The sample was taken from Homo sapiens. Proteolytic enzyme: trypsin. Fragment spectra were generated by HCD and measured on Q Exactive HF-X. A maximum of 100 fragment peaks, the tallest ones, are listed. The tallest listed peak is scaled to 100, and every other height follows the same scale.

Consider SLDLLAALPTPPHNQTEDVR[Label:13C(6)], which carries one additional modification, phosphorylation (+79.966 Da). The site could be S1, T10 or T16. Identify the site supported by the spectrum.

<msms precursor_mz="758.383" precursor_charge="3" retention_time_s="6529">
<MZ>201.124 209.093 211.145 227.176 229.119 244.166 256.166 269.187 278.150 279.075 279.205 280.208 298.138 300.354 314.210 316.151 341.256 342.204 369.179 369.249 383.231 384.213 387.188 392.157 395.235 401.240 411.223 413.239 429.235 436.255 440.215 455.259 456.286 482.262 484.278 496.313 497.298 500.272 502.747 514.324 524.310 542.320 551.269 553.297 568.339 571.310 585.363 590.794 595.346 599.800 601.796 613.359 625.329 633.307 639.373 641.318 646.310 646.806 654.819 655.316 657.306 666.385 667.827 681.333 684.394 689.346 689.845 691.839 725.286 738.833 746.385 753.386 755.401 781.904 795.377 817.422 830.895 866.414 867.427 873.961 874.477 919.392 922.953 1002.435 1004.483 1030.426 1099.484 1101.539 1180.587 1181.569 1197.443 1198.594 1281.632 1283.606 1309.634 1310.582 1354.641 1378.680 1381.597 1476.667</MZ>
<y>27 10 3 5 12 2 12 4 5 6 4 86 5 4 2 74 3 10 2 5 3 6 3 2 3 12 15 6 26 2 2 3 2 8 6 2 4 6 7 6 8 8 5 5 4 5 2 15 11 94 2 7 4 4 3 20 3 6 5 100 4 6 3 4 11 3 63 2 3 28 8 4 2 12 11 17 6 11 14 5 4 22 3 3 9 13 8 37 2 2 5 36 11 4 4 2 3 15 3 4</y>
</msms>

The modification is assigned to T10: SLDLLAALPT[Phospho]PPHNQTEDVR[Label:13C(6)]. T10, not T16, is consistent with y10 2+ at 599.800, y9 at 1101.539 and y10 at 1198.594. A fit to b2 at 201.124, b3 at 316.151 and y12 2+ at 738.833 is obtained with T10 and not with S1.

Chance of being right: 0.99
Peak identities: y2 = 280.208; y3 = 395.235; y5 = 625.329; y6 = 753.386; y7 = 867.427; y8 = 1004.483; y8 2+ = 502.747; y9 = 1101.539; y9 2+ = 551.269; y10 = 1198.594; y10 2+ = 599.800; y12 = 1476.667; y12 2+ = 738.833; y13 2+ = 795.377; y14 2+ = 830.895; y15 2+ = 866.414; y16 2+ = 922.953; b2 = 201.124; b3 = 316.151; b4 = 429.235; b5 = 542.320; b6 = 613.359; b7 = 684.394; y10-H2O = 1180.587; y10-NH3 = 1181.569; y10-H2O 2+ = 590.794; y11-H3PO4 = 1281.632; y11-H3PO4 2+ = 641.318; y12-H3PO4 = 1378.680; y12-H3PO4 2+ = 689.845; y13-H3PO4 2+ = 746.385; y14-H3PO4 2+ = 781.904; y15-H3PO4 2+ = 817.422; y16-H3PO4 2+ = 873.961; b3-H2O = 298.138; b4-H2O = 411.223; b5-H2O = 524.310; b6-H2O = 595.346; b7-H2O = 666.385; a4 = 401.240; a5 = 514.324; a6 = 585.363; int. LP = 211.145; int. LL = 227.176; int. LD = 229.119; int. LAA = 256.166; int. PT[Phospho] = 279.075; int. LDL = 342.204; int. LLAA = 369.249; int. LPT[Phospho] = 392.157; int. DLLA = 413.239